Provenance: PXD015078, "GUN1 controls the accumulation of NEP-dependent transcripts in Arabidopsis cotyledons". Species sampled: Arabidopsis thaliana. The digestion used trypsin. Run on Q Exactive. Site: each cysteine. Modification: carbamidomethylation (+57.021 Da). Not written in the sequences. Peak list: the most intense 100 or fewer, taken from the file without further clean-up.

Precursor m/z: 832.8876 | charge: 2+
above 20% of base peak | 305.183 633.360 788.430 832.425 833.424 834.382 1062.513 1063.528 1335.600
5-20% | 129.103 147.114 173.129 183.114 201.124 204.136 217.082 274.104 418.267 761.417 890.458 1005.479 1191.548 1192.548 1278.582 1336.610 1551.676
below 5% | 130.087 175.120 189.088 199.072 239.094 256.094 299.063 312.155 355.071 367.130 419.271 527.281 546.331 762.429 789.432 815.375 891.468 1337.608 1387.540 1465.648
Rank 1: ISEGSEGDEQSQITGK
Estimated confidence: 0.99
PTMs: none
Calculated monoisotopic mass: 1663.7537 Da
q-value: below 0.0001
Observed mass: 1663.761 Da
Residues whose order the peaks leave open: none
Annotation:
| m/z | ion |
|---|---|
| 147.114 | y1 +K |
| 204.136 | y2 +G |
| 305.183 | y3 +T |
| 418.267 | y4 +I |
| 546.331 | y5 +Q |
| 633.360 | y6 +S |
| 761.417 | y7 +Q |
| 890.458 | y8 +E |
| 1005.479 | y9 +D |
| 1062.513 | y10 +G |
| 1191.548 | y11 +E |
| 1278.582 | y12 +S |
| 1335.600 | y13 +G |
| 1551.676 | y15 +SE |
| 201.124 | b2 +IS |
| 129.103 | y1-H2O |
| 130.087 | y1-NH3 |
| 183.114 | b2-H2O |
| 312.155 | b3-H2O |
| 173.129 | a2 |
| 189.088 | internal SE-CO |
| 199.072 | internal SE-H2O |
| 217.082 | internal SE |
| 256.094 | internal SEG-H2O |
| 274.104 | internal SEG |
| 419.271 | y4 isotope |
| 891.468 | y8 isotope |
| 1192.548 | y11 isotope |
| 1336.610 | y13 isotope |
| 1337.608 | y13 2nd isotope |